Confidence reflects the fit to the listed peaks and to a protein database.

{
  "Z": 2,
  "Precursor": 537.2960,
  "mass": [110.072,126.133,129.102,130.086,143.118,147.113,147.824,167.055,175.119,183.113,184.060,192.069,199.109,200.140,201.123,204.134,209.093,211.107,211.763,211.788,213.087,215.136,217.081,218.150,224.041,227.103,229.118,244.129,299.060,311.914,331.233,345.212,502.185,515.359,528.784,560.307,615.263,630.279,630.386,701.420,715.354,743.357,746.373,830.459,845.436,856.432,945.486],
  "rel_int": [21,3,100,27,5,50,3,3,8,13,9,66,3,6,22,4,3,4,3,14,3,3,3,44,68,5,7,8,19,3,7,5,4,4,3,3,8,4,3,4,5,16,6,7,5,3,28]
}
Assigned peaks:
129.102,y1-H2O
130.086,y1-NH3
147.113,y1
200.140,y2-H2O
201.123,y2-NH3
218.150,y2
227.103,b2-NH3
244.129,b2
331.233,y3
515.359,y5
528.784,p-NH3++
630.279,b6
630.386,y6
701.420,y7
743.357,b7
830.459,y8
856.432,b8
945.486,y9
Possible identities:
1. KDEADALIAK, probability 99%
PTMs: none; Calculated monoisotopic mass: 1072.5764 Da; Precursor error: +0.9 ppm; Backbone bonds with an ion: 9 of 9; Observed mass: 1072.577 Da; Order not shown by the fragments: none

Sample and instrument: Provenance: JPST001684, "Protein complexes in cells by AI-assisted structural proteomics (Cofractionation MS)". Sample from Bacillus subtilis subsp. subtilis str. 168. Enzymatic digestion was performed using trypsin. MS used: Q Exactive.